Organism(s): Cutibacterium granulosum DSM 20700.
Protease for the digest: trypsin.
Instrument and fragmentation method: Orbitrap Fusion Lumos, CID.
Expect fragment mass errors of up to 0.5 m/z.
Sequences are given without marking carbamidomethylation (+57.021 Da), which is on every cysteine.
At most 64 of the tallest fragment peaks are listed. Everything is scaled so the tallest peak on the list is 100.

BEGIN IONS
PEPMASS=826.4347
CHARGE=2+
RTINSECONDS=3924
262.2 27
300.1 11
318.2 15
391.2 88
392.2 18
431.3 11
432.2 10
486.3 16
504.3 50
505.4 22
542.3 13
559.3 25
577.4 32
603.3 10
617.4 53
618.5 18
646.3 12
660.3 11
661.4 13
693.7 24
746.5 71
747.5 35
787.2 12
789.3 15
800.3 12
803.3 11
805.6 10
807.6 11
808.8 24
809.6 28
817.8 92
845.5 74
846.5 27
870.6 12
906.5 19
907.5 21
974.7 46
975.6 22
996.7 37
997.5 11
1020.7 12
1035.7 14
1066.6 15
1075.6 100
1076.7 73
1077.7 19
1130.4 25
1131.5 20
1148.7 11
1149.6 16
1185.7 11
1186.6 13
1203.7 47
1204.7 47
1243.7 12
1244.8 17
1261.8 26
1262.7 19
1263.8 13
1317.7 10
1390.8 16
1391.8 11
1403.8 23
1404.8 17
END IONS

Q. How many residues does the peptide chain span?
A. Residue count: 14.

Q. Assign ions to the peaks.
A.
- y2, 262.2
- y3, 391.2
- y4, 504.3
- y5, 617.4
- y6, 746.5
- y7, 845.5
- y8, 974.7
- y9, 1075.6
- y10, 1203.7
- y12, 1403.8
- b5, 577.4
- b7, 807.6
- b8, 906.5
- b9, 1035.7
- b10, 1148.7
- b11, 1261.8
- b12, 1390.8
- y4-H2O, 486.3
- y10-NH3, 1186.6
- b3-H2O, 318.2
- b4-H2O, 431.3
- b5-H2O, 559.3
- b6-H2O, 660.3
- b6-NH3, 661.4
- b11-H2O, 1243.7
- precursor-H2O²⁺, 817.8
- y3 13C, 392.2
- y4 13C, 505.4
- y5 13C, 618.5
- y6 13C, 747.5
- y7 13C, 846.5
- y8 13C, 975.6
- y9 13C, 1076.7
- b11 13C, 1262.7
- b12 13C, 1391.8
- y12 13C, 1404.8

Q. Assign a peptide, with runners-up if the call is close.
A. FTSLQTEVELLESR
ID confidence: 0.99

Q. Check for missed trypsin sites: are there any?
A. There are none.